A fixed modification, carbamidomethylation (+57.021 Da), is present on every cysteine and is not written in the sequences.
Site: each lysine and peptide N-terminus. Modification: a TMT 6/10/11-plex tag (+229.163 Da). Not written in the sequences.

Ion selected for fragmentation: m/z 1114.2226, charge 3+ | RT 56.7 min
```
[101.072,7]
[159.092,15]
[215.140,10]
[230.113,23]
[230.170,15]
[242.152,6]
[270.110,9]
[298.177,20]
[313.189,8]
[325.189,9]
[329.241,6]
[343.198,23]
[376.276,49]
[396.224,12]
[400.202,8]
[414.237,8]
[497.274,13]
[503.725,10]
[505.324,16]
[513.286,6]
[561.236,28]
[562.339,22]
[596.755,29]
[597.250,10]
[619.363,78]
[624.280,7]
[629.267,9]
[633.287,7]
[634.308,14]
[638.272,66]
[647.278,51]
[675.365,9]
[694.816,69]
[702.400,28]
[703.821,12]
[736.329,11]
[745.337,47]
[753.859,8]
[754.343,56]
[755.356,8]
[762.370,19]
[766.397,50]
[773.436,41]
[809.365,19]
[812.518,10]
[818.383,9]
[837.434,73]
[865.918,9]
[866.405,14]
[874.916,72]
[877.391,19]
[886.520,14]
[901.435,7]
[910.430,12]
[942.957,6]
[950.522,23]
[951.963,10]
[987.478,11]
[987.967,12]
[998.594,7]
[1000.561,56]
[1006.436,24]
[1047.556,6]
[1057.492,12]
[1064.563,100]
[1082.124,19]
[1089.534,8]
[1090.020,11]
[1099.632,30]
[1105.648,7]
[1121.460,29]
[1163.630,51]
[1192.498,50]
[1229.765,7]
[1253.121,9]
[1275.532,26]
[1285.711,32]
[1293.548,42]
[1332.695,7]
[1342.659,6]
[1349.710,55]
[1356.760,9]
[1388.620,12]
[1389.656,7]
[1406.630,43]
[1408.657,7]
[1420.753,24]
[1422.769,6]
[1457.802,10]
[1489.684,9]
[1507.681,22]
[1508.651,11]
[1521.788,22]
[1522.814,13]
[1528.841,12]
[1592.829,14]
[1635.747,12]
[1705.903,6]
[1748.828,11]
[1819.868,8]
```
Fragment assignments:
101.072  imm Q
159.092  imm W
215.140  internal-TL
230.113  internal-TQ
230.170  whole tag
242.152  internal-QL
313.189  internal-QLA
325.189  internal-LTQ-H2O
343.198  internal-LTQ
376.276  y1
400.202  internal-WVN
414.237  internal-TQLA
505.324  y2
513.286  internal-WVNL
562.339  y3
619.363  y4
634.308  b3
675.365  y10++
702.400  y5-CH4SO
745.337  b4-NH3
762.370  b4
766.397  y5
773.436  y6-CH4SO
837.434  y6
877.391  b5
886.520  y7-CH4SO
950.522  y7
1000.561  y8-CH4SO
1006.436  b6
1064.563  y8
1099.632  y9-CH4SO
1121.460  b7
1163.630  y9
1192.498  b8
1275.532  b9-H2O
1285.711  y10-CH4SO
1293.548  b9
1332.695  y10-NH3
1349.710  y10
1388.620  b10-H2O
1406.630  b10
1420.753  y11
1457.802  y12-CH4SO
1489.684  b11-H2O
1507.681  b11
1521.788  y12
1528.841  y13-CH4SO
1592.829  y13
1635.747  b12
1705.903  y14
1748.828  b13
1819.868  b14
Top hit: M(+15.99)QEQDEDATLTQLATAWVNLAM(+15.99)GGEK
Match confidence: 0.99
Elemental formula: C136[13C]8H232N34[15N]2O50S2; Calculated mass: 3339.6369 Da; Mass error: +2.7 ppm; Bonds covered: 23 of 25; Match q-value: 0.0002; Order taken from the database: M1-E3

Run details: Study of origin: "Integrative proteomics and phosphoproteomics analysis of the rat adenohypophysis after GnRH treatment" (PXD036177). In terms of species, the sample is from Rattus norvegicus. Protease for the digest: trypsin. MS/MS on Q Exactive HF, fragmentation by HCD.